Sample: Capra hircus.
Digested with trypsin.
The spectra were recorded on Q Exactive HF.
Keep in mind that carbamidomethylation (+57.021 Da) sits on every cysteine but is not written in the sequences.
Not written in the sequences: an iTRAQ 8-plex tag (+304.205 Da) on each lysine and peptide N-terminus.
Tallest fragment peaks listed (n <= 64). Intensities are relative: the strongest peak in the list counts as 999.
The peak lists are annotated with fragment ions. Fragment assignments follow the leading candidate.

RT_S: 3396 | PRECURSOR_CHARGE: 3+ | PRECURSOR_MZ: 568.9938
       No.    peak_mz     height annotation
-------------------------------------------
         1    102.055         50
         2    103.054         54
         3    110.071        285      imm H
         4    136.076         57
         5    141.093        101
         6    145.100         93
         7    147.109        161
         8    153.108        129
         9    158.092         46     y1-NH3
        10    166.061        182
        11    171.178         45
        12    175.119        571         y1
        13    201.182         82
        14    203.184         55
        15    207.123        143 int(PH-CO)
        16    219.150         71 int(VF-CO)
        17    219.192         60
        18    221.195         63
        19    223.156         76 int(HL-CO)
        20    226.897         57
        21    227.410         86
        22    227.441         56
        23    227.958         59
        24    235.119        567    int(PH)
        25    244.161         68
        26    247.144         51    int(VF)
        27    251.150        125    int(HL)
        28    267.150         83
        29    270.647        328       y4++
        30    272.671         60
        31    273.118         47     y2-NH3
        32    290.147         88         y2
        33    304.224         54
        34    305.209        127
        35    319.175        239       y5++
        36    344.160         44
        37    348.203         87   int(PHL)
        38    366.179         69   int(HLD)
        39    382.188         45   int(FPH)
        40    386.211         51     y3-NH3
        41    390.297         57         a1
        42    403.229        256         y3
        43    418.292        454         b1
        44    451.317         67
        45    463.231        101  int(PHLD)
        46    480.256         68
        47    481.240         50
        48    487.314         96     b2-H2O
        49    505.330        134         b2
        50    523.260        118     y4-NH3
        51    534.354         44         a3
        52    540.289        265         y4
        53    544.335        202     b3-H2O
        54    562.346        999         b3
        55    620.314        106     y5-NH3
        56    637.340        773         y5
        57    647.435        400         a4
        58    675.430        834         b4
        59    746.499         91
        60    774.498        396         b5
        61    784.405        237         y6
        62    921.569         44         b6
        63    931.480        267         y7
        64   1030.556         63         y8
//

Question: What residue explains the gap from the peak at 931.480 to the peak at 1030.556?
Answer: The separation is 99.076, consistent with valine (V) at residue mass 99.068.

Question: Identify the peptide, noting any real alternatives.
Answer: LSGLVFFPHLDR
Probability: 99%
Next best: n/a

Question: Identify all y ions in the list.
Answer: y1, y2, y3, y4, y5, y6, y7 and y8.

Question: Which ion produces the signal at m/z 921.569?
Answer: The peak at m/z 921.569 is the ion b6, which here means the first 6 residues (LSGLVF), charge 1+.